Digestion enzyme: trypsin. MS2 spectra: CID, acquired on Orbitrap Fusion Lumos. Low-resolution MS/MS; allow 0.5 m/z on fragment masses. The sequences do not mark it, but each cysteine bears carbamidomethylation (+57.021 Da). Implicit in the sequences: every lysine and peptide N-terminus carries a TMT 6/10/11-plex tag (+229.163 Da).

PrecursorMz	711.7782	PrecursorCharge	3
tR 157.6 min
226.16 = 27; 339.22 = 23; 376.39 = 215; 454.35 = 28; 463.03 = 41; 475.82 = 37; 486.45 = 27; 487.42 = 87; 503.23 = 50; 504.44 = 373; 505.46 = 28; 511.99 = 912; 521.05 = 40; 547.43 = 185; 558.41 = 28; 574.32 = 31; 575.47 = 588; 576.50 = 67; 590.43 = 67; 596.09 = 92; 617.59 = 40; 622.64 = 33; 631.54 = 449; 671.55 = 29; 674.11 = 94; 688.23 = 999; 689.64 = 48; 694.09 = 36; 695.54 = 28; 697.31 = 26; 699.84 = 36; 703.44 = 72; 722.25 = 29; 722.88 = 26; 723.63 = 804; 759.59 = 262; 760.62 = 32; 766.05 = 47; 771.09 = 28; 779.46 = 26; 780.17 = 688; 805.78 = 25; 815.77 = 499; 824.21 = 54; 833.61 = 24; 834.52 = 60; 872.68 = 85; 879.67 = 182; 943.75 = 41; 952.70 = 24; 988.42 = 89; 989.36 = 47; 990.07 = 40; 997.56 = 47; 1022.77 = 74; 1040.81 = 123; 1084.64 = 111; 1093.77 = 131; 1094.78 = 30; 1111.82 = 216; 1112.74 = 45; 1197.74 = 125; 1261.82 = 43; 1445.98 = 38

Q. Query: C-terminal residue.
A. Lysine [K].

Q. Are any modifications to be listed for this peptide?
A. No, none.

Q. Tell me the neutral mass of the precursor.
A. Neutral mass: 2132.313 Da; formula: (m/z − 1.00728) × 3.

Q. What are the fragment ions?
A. 688.23 [b11++]; 511.99 [b7++]; 723.63 [b12++]; 780.17 [b13++]; 575.47 [y3]; 815.77 [b14++]; 631.54 [b10++]; 504.44 [y2]; 759.59 [y5]; 1111.82 [y9]; 376.39 [y1]; 547.43 [b8++]; 879.67 [b15++ or a6]; 1093.77 [b8]; 1040.81 [y8]; 596.09 [b9++]; 487.42 [b2]; 872.68 [y6]; 1022.77 [b7]; 576.50 [y3 M+1]; 824.21 [y14++]; 1112.74 [y9 M+1]; 1261.82 [b10]; 943.75 [y7]; 521.05 [y8++]; 1445.98 [b12]; 760.62 [y5 M+1]; 671.55 [y4-NH3]; 771.09 [b13-H2O++]; 558.41 [y3-NH3]; 505.46 [y2 M+1]; 486.45 [y2-H2O]

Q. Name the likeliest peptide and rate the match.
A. TRPPIIDAPALALAQK
Assignment confidence: 99%

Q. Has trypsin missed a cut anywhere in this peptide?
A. Missed cleavages: none.

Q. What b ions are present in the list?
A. b2, b7, b8, b9, b10, b11, b12, b13 and b14.

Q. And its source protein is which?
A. Multifunctional protein CAD (CAD, P27708), residues 1506 to 1521.